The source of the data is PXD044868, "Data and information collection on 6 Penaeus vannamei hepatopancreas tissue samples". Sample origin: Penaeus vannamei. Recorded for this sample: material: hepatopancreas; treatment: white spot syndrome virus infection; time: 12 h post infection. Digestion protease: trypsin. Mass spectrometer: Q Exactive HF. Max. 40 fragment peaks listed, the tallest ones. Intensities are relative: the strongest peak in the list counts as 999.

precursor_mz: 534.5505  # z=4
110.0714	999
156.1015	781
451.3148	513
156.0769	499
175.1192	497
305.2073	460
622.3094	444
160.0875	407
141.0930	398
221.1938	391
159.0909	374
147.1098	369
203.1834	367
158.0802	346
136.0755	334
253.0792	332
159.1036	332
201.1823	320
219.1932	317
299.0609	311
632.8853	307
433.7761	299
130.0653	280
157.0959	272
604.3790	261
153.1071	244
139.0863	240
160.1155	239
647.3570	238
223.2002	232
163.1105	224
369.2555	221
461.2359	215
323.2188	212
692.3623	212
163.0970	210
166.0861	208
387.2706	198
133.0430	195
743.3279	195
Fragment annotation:
- 110.0714: imm(H)
- 133.0430: imm(C(cam))
- 175.1192: y1
- 369.2555: b1^2
- 433.7761: b2^2
- 461.2359: y4
- 604.3790: b5^2
- 632.8853: b6^2
Sequence: [+304.2054]-K[+304.2054]EILDGLC[+57.0215]HQTGR 40%